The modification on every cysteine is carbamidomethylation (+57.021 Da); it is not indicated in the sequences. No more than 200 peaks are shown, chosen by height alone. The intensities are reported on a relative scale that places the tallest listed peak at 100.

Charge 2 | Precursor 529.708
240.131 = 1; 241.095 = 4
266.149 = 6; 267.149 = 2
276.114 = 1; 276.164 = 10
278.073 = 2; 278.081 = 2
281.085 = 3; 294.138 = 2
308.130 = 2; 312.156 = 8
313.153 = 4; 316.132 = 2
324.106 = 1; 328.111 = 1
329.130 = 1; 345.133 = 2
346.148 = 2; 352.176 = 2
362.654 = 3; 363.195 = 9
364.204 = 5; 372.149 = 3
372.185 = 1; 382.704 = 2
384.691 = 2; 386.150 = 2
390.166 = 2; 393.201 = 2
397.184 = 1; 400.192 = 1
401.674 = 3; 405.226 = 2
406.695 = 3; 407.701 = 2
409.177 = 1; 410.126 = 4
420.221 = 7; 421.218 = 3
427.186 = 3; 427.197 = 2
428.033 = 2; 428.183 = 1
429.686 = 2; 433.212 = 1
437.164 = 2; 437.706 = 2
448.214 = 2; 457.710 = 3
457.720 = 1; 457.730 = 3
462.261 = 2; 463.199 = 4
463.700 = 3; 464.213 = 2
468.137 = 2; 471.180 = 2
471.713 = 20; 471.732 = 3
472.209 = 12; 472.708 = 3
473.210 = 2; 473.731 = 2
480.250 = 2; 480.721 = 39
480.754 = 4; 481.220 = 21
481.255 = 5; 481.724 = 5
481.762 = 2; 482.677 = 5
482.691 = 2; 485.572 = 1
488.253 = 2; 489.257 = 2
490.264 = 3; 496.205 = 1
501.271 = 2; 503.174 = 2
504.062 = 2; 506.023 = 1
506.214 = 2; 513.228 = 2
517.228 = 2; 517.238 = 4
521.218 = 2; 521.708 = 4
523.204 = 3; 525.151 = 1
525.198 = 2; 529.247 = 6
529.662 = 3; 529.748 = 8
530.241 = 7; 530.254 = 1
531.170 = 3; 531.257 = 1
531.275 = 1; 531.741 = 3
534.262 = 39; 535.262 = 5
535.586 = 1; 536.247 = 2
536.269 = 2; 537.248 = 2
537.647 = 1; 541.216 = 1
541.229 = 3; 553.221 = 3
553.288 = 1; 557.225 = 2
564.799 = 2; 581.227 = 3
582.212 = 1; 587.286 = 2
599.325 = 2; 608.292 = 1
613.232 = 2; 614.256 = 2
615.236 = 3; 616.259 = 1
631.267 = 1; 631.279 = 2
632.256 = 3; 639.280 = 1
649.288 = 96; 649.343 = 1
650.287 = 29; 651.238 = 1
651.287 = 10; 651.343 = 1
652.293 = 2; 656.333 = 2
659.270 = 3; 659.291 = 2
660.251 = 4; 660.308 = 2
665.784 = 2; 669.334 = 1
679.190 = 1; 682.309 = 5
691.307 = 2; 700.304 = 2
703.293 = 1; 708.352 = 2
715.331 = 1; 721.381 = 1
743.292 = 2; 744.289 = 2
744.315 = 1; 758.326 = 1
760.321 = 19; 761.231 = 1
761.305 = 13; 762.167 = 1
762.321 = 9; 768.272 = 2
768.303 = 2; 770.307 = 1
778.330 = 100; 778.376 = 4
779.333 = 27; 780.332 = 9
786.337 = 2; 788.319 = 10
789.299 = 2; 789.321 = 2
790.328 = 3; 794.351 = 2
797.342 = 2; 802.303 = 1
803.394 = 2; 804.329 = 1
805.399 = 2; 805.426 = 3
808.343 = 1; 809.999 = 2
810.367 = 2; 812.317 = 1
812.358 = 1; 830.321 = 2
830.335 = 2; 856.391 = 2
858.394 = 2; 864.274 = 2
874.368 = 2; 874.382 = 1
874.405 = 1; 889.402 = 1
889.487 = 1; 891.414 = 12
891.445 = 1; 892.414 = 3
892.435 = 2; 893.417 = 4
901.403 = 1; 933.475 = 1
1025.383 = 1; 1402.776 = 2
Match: S(ph)LEDNGSTR
Match probability: 99%
Close rivals: none
Molecular formula: C37H64N13O21P | Calculated mass: 1057.4077 Da | Cleavages seen: 7 of 8 | Protein match: Tensin-1 (TNS1, Q9HBL0) | Location: 103-111 | Taxon: Homo sapiens
Identified fragments:
276.164,y2 +TR
363.195,y3 +S
420.221,y4 +G
534.262,y5 +N
649.288,y6 +D
778.330,y7 +E
891.414,y8 +L
281.085,b2 +S(ph)L
410.126,b3 +E
525.151,b4 +D
517.238,y5-NH3
631.279,y6-H2O
632.256,y6-NH3
760.321,y7-H2O
761.305,y7-NH3
874.382,y8-NH3
437.706,y8-NH3²⁺
312.156,b3-H3PO4
427.186,b4-H3PO4
541.229,b5-H3PO4
679.190,b6-NH3
786.337,b8-H3PO4
480.721,precursor-H3PO4²⁺
481.220,precursor-H3PO4²⁺ iso1
481.724,precursor-H3PO4²⁺ iso2
535.262,y5 iso1
536.269,y5 iso2
650.287,y6 iso1
651.287,y6 iso2
652.293,y6 iso3
779.333,y7 iso1
780.332,y7 iso2
892.414,y8 iso1

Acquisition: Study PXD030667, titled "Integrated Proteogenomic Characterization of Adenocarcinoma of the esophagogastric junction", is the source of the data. Derived from Homo sapiens. The peptides result from digestion with trypsin. The mass spectrometer was autoflex.